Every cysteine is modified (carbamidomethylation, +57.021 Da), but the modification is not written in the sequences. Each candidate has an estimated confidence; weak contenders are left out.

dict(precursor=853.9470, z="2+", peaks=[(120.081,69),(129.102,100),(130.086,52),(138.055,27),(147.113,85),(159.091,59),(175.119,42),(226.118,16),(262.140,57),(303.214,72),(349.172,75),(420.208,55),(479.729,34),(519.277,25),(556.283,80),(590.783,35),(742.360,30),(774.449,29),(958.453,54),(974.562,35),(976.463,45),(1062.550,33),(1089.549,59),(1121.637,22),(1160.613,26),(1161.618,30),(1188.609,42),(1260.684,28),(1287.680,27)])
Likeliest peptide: VDKLNGDFSIVVASDK
Confidence: good, 90%
Modified residues: none; Chemical formula: C75H123N19O26; Calculated mass: 1705.8887 Da; Matched intensity: 63%; Bonds covered: 8 of 15; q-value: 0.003; Protein's organism: Rattus norvegicus; Measured neutral mass: 1705.879 Da; Stretches of unproven order: V1-D7, F8-S9
Peak annotations: y_1 = 147.113; y_2 = 262.140; y_3 = 349.172; y_4 = 420.208; y_5 = 519.277; b_7 = 742.360; b_9 = 976.463; b_10 = 1089.549; b_11 = 1188.609; b_12 = 1287.680; y_1-H2O = 129.102; y_1-NH3 = 130.086; y_10-H2O = 1062.550; b_9-H2O = 958.453; b_9-H2O++ = 479.729; imm(F) = 120.081

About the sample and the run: Organism(s): Rattus norvegicus. The sample: method: nanoLC-MS/MS, data-dependent acquisition, label-free. Proteins were subjected to digestion with trypsin.